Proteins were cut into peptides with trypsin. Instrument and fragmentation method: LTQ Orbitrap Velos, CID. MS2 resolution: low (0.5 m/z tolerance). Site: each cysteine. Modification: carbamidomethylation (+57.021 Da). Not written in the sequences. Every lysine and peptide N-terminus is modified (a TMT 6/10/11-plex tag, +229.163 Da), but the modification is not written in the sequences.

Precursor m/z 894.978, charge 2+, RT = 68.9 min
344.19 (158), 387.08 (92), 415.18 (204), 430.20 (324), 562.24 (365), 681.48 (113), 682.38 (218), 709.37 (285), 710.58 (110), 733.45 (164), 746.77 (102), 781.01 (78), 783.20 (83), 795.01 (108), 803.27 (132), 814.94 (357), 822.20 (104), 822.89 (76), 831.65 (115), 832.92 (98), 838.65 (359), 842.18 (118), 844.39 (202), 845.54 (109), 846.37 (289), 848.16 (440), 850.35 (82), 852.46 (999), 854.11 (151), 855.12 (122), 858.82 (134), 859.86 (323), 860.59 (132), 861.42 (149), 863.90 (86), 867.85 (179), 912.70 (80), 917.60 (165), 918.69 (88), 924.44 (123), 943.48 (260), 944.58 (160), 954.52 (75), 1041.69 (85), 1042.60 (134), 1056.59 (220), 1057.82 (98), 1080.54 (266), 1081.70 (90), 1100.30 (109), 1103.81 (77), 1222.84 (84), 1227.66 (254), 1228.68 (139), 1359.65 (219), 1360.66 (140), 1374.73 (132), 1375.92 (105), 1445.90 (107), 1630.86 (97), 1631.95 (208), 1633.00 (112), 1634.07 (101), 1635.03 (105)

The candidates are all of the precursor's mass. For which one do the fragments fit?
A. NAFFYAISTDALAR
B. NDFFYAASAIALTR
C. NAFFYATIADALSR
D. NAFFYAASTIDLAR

A, which is NAFFYAISTDALAR. How many b and y ions match? 15 for A, 2 for B, 12 for C and 11 for D.

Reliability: 99%
Ion assignments: 430.20 y4, 733.45 y7, 846.37 y8, 917.60 y9, 1080.54 y10, 1227.66 y11, 1374.73 y12, 344.19 b1, 415.18 b2, 562.24 b3, 709.37 b4, 943.48 b6, 1056.59 b7, 1359.65 b10, 844.39 a5, 918.69 y9+i, 944.58 b6+i, 1081.70 y10+i, 1228.68 y11+i, 1360.66 b10+i, 1375.92 y12+i